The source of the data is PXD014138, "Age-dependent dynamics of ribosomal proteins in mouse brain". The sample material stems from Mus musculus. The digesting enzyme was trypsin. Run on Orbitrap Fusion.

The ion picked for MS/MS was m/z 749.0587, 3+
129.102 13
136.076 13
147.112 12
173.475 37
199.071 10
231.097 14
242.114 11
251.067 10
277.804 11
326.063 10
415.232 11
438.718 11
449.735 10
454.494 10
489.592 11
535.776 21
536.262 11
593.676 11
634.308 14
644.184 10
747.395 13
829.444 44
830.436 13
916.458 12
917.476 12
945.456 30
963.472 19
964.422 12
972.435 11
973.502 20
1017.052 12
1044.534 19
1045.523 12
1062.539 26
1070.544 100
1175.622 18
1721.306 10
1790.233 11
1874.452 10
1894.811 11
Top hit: GHGPVWIESVLPGSPAENASLK
Probability: 0.90
Not ruled out: -
Precursor mass error: +0.2 ppm; Source protein: Delphilin (Grid2ip, Q0QWG9); Position in protein: 284-305; Taxon: Mus musculus; Observed mass: 2244.154 Da; Residues whose order the peaks leave open: G1-W6, P15-L21
Fragment ions: y1-H2O at 129.102 | y1 at 147.112 | internal PGS at 242.114 | y8 2+ at 415.232 | b8 2+ at 438.718 | y9-H2O 2+ at 449.735 | y11 2+ at 535.776 | b6 at 634.308 | b7 at 747.395 | y8 at 829.444 | y9 at 916.458 | b9-H2O at 945.456 | b9 at 963.472 | y10 at 973.502 | y20-H2O 2+ at 1017.052 | b10-H2O at 1044.534 | b10 at 1062.539 | y11 at 1070.544 | b11 at 1175.622